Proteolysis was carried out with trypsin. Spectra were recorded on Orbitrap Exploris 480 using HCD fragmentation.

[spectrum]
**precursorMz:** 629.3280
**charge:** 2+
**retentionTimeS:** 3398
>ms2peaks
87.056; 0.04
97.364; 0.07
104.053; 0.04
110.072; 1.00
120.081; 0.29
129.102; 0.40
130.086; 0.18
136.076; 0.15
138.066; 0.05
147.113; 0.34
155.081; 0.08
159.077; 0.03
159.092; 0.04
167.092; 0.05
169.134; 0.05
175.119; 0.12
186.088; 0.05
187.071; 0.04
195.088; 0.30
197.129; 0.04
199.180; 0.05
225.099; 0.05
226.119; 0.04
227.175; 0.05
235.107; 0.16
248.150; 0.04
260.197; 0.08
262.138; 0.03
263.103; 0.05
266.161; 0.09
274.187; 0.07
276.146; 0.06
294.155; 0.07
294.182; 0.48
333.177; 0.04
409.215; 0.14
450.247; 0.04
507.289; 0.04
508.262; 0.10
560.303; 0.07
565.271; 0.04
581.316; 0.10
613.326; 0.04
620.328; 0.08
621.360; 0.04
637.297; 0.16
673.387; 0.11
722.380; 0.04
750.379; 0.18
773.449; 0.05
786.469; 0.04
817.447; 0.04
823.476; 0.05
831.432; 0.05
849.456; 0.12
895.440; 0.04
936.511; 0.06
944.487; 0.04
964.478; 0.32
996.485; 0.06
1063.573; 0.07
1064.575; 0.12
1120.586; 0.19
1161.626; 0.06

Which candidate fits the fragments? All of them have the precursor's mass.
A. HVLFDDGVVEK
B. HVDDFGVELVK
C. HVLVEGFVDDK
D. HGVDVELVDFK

HGVDVELVDFK, listed as D. Number of matched b and y ions: 3 for A, 2 for B, 3 for C and 12 for D.

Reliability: almost certain
Fragment assignments:
* 110.07 = Imm-H
* 120.08 = Imm-F
* 129.10 = y1-H2O+
* 130.09 = y1-NH3+
* 147.11 = y1+
* 167.09 = a2+
* 195.09 = b2+
* 235.11 = int(DF-CO)
* 263.10 = int(DF)
* 266.16 = a3+
* 276.15 = b3-H2O+
* 294.16 = b3+
* 294.18 = y2+
* 409.22 = y3+
* 620.33 = precursor-H2O++
* 621.36 = y5+
* 637.30 = b6+
* 722.38 = a7+
* 750.38 = b7+
* 831.43 = b8-H2O+
* 849.46 = b8+
* 964.48 = b9+
* 1063.57 = y9+
* 1120.59 = y10+